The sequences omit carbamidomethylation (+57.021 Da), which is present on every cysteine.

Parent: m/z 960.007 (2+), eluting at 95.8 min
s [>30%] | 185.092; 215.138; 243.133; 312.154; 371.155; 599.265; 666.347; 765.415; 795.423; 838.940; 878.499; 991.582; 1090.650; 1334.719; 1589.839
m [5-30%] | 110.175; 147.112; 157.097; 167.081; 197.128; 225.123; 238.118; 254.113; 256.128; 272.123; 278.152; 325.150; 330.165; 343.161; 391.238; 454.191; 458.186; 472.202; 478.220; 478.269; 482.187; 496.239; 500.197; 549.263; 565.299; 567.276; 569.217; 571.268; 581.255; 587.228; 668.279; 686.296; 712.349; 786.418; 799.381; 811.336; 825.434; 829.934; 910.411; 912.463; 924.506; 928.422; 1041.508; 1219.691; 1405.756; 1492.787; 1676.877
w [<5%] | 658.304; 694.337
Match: EISPSADEVIIVTSSLMK 0.99
Chemical formula: C83H143N19O30S; Bonds covered: 16 of 17; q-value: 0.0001; From protein: Coatomer subunit gamma (AXG93_2839s1150, A0A176VDS9); Protein positions: 98-115; Species: Marchantia polymorpha; Order not shown by the fragments: E1-I2
Interpreted peaks: 147.112: y1, 278.152: y2, 391.238: y3, 478.269: y4, 565.299: y5, 666.347: y6, 765.415: y7, 878.499: y8, 991.582: y9, 1090.650: y10, 1219.691: y11, 1334.719: y12, 1405.756: y13, 1492.787: y14, 1589.839: y15, 795.423: y15++, 1676.877: y16, 838.940: y16++, 243.133: b2, 330.165: b3, 928.422: b9, 1041.508: b10, 786.418: y15-H2O++, 829.934: y16-H2O++, 225.123: b2-H2O, 312.154: b3-H2O, 496.239: b5-H2O, 567.276: b6-H2O, 811.336: b8-H2O, 910.411: b9-H2O, 215.138: a2, 157.097: SP-CO internal, 167.081: SP-H2O internal, 185.092: SP internal, 238.118: PSA-H2O internal, 254.113: SPS-H2O internal, 256.128: PSA internal, 272.123: SPS internal, 343.161: SPSA internal, 371.155: PSAD internal, 500.197: PSADE internal, 599.265: PSADEV internal

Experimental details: The material is from Marchantia polymorpha. Conditions of this sample: run type: fraction series; material: thallus with rhizoids; pooled conditions: Tak-1, Tak-2, Mpfer-1, Mpmri-1; extract: strong cation exchange fractionation; fraction: SCX fraction 5. Enzyme: trypsin. These are HCD spectra acquired on Q Exactive Plus.